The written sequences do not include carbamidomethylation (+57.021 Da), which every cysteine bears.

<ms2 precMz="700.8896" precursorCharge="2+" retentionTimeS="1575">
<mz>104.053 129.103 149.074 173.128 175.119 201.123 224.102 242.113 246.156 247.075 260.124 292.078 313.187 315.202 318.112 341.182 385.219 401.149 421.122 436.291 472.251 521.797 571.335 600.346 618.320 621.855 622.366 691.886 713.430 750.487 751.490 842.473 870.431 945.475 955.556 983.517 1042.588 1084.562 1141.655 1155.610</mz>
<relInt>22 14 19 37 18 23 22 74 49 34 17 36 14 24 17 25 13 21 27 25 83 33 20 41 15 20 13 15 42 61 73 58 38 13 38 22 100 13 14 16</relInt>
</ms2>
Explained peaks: 175.119 y1, 246.156 y2, 472.251 y4, 600.346 y5, 713.430 y6, 842.473 y7, 955.556 y8, 1042.588 y9, 521.797 y9²⁺, 1141.655 y10, 571.335 y10²⁺, 621.855 y11²⁺, 260.124 b3, 242.113 b3-H2O, 341.182 b4-H2O, 691.886 precursor-H2O²⁺, 173.128 internal-TV-CO, 201.123 internal-TV
Interpretation: GTTVSLELKPEAR, 99%
PTMs: none
Formula: C60H105N17O21
Calculated mass: 1399.7671 Da
Mass error: -1.7 ppm
Share of listed intensity explained: 56%
Backbone bonds with an ion: 10 of 12
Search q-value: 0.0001
Protein match: Heat shock protein 83 (PSYICH_LOCUS3744, A0A9P0CMD7)
Protein's organism: Psylliodes chrysocephalus
Measured neutral mass: 1399.765 Da
Order not shown by the fragments: G1-T2, P10-E11

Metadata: Sample source (organism): Psylliodes chrysocephalus. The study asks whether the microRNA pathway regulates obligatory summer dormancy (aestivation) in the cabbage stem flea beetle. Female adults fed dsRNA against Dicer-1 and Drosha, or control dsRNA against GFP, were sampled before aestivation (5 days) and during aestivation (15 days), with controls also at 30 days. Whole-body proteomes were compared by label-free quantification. Sample conditions: material: whole body, adult females (pool of 4). The protease used was trypsin. MS2 spectra: HCD, acquired on Q Exactive.